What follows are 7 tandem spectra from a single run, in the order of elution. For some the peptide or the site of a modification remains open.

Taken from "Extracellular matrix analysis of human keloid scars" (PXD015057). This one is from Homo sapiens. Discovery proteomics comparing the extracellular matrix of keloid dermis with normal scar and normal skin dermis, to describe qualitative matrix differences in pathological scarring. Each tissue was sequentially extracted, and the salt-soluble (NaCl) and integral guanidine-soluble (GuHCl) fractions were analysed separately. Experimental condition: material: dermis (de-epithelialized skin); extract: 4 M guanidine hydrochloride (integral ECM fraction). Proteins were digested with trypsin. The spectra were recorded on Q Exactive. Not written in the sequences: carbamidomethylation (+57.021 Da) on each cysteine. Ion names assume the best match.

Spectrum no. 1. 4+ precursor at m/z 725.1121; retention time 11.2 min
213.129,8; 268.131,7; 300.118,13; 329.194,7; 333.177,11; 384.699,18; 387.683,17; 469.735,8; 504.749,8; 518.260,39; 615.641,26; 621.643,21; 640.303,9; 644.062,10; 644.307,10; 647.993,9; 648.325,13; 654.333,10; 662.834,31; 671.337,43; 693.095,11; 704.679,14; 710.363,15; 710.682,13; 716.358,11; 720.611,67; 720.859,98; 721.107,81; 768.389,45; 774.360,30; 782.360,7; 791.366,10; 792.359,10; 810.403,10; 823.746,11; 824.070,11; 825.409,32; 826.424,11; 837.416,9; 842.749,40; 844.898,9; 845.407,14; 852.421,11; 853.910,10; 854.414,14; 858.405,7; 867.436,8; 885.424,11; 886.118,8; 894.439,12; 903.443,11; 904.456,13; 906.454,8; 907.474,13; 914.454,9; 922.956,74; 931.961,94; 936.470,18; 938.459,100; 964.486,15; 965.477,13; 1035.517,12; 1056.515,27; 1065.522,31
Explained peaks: y3 (333.177), y7 (671.337), y8 (768.389), y8^2 (384.699), y9 (825.409), y10 (938.459), y10^2 (469.735), y11 (1035.517), y11^2 (518.260), y18^2 (852.421), y20^2 (936.470), y26^3 (823.746), y27^3 (842.749), y29^3 (904.456), b18^2 (853.910), b19^2 (903.443), b20^2 (931.961), b20^3 (621.643), b23^2 (1065.522), b23^3 (710.682), b11-18^2 (504.749), b18-17^2 (845.407), b19-18^2 (894.439), b20-18^2 (922.956), b23-18^2 (1056.515), prec-18^4 (720.611), prec-17^4 (720.859), int(GPP[Oxidation]) (268.131), int(P[Oxidation]GE) (300.118), prec-17^4+i (721.107), b18^2+i (854.414)
Match: EGGKGPRGETGPAGRP[Oxidation]GEVGPP[Oxidation]GPP[Oxidation]GPAGEK
Match probability: 0.35
Other candidates: anything else 0.65

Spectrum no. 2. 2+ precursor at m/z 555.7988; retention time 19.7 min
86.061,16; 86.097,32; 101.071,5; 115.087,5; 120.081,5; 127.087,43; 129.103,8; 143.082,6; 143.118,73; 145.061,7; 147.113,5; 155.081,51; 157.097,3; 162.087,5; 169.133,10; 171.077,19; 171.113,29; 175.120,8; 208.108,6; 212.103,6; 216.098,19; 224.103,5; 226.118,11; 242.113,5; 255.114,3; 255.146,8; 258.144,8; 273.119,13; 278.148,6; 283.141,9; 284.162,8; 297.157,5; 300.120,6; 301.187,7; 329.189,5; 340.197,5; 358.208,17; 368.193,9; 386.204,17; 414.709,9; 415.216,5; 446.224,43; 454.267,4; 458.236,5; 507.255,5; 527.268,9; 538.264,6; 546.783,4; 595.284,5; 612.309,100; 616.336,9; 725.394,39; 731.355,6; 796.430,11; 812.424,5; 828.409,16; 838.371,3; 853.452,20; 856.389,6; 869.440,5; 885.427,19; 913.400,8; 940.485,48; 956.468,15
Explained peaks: y1 (175.120), y4 (458.236), y6 (612.309), y7 (725.394), y8 (796.430), y9 (853.452), y10 (940.485), b2 (171.113), b3 (258.144), b5 (386.204), y5-17 (538.264), y6-17 (595.284), b4-18 (297.157), b5-18 (368.193), a2 (143.118), a5 (358.208), int(GP-28) (127.087), int(P[Oxidation]G-28) (143.082), int(SG) (145.061), int(GP) (155.081), int(P[Oxidation]G) (171.077), int(SGA) (216.098), L/I immonium (86.097)
Match: GISGAIGPP[Oxidation]GP[Oxidation]R
Match probability: 0.40
Other candidates: GISGAIGP[Oxidation]P[Oxidation]GPR 0.30; anything else 0.30

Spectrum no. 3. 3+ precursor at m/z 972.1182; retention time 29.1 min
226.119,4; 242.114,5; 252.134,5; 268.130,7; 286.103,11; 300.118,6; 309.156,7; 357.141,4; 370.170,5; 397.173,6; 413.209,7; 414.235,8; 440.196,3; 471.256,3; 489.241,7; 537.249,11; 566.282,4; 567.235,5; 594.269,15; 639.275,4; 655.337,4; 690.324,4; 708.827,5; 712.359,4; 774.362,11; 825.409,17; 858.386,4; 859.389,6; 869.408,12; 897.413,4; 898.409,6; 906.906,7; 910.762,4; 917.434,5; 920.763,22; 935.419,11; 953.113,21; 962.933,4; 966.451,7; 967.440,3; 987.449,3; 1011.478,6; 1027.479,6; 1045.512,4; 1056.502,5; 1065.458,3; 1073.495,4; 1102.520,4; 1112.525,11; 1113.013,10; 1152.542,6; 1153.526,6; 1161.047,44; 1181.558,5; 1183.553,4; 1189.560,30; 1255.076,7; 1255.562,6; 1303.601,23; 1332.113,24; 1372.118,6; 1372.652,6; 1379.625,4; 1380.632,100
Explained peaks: y5 (489.241), y9 (859.389), y11 (987.449), y15^2 (708.827), y18^2 (858.386), y19^2 (906.906), y20^2 (935.419), y22^2 (1027.479), y24^2 (1112.525), y25^2 (1161.047), y26^2 (1189.560), y27^2 (1255.076), y28^2 (1303.601), y29^2 (1332.113), y30^2 (1380.632), y30^3 (920.763), y31^3 (953.113), b3 (252.134), b4 (309.156), b6 (537.249), b7 (594.269), b12 (1045.512), b13 (1102.520), y13-17 (1255.562), y25-17^2 (1152.542), y30-17^2 (1372.118), prec-17^3 (966.451), int(AGP) (226.119), int(GAP[Oxidation]) (242.114), int(GPP[Oxidation]) (268.130), int(P[Oxidation]GE) (300.118), int(PP[Oxidation]GE) (397.173), int(PGPMG) (440.196)
Match: GPPGPMGPP[Oxidation]GLAGPP[Oxidation]GESGREGAP[Oxidation]GAEGSP[Oxidation]GR
Match probability: 0.40
Other candidates: anything else 0.60

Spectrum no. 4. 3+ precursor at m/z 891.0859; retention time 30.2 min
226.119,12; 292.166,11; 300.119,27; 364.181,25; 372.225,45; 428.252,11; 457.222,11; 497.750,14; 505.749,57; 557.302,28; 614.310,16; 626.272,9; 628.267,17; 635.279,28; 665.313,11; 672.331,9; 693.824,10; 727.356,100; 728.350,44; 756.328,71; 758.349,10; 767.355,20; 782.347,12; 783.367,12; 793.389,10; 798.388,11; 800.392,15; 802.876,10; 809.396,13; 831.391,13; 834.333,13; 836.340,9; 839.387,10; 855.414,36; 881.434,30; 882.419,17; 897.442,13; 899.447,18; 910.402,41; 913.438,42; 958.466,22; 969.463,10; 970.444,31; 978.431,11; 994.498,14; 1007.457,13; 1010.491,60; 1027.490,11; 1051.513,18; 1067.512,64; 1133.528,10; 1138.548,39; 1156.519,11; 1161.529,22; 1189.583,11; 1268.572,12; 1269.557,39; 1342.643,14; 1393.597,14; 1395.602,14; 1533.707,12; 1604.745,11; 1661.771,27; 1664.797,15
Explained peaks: y4 (372.225), y6 (557.302), y7 (672.331), y9 (800.392), y10 (913.438), y10^2 (457.222), y11 (1010.491), y11^2 (505.749), y12 (1067.512), y13 (1138.548), y15 (1342.643), y19 (1664.797), y20^2 (881.434), y22^2 (958.466), b8 (756.328), b10 (910.402), b11 (1007.457), b13 (1161.529), b15^2 (665.313), b16^2 (693.824), b17 (1533.707), b17^2 (767.355), b18 (1604.745), b18^2 (802.876), b19 (1661.771), b19^2 (831.391), y9-17 (783.367), b17-18^2 (758.349), a13 (1133.528), int(QP) (226.119), int(P[Oxidation]GDRGE) (628.267)
Match: GAP[Oxidation]GDRGEPGPPGPAGFAGPP[Oxidation]GADGQPGAK
Match probability: 0.55
Other candidates: anything else 0.45

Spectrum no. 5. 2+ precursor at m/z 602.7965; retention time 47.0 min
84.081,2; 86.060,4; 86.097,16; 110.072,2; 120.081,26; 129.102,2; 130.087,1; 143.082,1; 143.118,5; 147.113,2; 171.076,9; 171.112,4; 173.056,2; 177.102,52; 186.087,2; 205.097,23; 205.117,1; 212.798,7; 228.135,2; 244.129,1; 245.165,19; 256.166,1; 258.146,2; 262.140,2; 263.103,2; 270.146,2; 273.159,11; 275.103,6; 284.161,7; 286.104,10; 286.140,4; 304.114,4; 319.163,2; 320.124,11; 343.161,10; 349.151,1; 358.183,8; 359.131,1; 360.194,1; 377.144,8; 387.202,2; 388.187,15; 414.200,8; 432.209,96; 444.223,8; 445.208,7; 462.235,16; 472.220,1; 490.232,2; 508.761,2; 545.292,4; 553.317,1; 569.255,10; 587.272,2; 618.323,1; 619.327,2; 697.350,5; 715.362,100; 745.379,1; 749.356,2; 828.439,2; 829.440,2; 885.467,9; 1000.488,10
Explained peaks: y1 (147.113), y2 (262.140), y3 (319.163), y4 (432.209), y5 (545.292), y7 (715.362), y7^2 (358.183), y8 (828.439), y9 (885.467), y10 (1000.488), b2 (205.097), b3 (320.124), b4 (377.144), b5 (490.232), y1-18 (129.102), y1-17 (130.087), y2-18 (244.129), y4-18 (414.200), y7-18 (697.350), b4-18 (359.131), b5-18 (472.220), a2 (177.102), a4 (349.151), a5 (462.235), int(P[Oxidation]G-28) (143.082), int(GL-28) (143.118), int(P[Oxidation]G) (171.076), int(GL) (171.112), int(DG) (173.056), int(FD) (263.103), int(GLP[Oxidation]) (284.161), int(P[Oxidation]GD) (286.104), int(DGL) (286.140), int(P[Oxidation]GLP[Oxidation]GD) (569.255), K-17 immonium (84.081), L/I immonium (86.097), F immonium (120.081)
Match: GFDGLP[Oxidation]GLP[Oxidation]GDK
Match probability: 0.75
Other candidates: anything else 0.25

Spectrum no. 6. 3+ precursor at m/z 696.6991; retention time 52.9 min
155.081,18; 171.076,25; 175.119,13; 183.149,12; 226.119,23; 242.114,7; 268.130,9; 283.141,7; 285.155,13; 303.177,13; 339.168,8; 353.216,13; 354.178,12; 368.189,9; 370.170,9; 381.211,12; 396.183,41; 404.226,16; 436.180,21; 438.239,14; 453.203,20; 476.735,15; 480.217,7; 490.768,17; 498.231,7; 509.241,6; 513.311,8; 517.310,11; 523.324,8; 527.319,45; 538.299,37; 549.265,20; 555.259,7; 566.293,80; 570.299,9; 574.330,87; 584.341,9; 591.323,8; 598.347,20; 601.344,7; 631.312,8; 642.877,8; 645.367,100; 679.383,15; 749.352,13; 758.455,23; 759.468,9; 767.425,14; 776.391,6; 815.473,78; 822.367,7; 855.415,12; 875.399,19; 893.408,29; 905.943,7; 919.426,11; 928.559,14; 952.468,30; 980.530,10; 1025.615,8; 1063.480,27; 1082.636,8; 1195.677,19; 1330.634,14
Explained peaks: y1 (175.119), y3 (303.177), y4 (404.226), y5 (517.310), y6 (574.330), y7 (645.367), y8 (758.455), y9 (815.473), y10 (928.559), y11 (1025.615), y11^2 (513.311), y12 (1082.636), y13 (1195.677), y13^2 (598.347), y17^2 (767.425), b3 (242.114), b5 (370.170), b6 (498.231), b7 (555.259), b10 (822.367), b11 (893.408), b13 (1063.480), b16 (1330.634), b6-18 (480.217), b11-18 (875.399), int(PG) (155.081), int(P[Oxidation]G) (171.076), int(PGA) (226.119), int(GPP[Oxidation]) (268.130), int(QGP) (283.141), int(PP[Oxidation]GA) (339.168), int(PGAQ) (354.178), int(P[Oxidation]GPL) (381.211)
Match: GSPGAQGPP[Oxidation]GAP[Oxidation]GPLGIAGITGAR
Match probability: 0.70
Other candidates: anything else 0.30

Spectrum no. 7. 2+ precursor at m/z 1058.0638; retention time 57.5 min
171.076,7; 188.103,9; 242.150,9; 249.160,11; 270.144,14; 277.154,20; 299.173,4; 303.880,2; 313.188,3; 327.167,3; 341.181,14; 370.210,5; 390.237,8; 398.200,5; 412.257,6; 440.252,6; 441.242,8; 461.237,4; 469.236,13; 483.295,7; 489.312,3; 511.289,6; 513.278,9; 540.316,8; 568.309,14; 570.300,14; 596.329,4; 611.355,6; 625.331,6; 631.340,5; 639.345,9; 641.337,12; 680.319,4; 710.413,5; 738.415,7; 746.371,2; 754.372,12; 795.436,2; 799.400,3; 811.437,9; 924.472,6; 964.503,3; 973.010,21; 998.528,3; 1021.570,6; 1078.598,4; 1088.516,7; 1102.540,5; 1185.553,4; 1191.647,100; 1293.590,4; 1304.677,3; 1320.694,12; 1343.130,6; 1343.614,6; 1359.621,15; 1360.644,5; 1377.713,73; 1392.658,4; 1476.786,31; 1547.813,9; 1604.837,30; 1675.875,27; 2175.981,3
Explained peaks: y5 (513.278), y6 (570.300), y7 (641.337), y9 (811.437), y11 (1021.570), y12 (1078.598), y13 (1191.647), y13^2 (596.329), y14 (1320.694), y15 (1377.713), y16 (1476.786), y17 (1547.813), y18 (1604.837), y19 (1675.875), y22^2 (973.010), b4 (341.181), b5 (440.252), b6 (511.289), b7 (568.309), b8 (639.345), b9 (738.415), b10 (795.436), b11 (924.472), b15 (1304.677), y22-17^2 (964.503), a4 (313.188), a5 (412.257), a6 (483.295), a7 (540.316), a8 (611.355), int(P[Oxidation]G) (171.076), int(GIA) (242.150), int(P[Oxidation]GV) (270.144), int(VAGA) (299.173), int(P[Oxidation]GVAGA) (469.236)
Match: GLP[Oxidation]GVAGAVGEP[Oxidation]GPLGIAGPP[Oxidation]GAR
Match probability: 0.70
Other candidates: anything else 0.30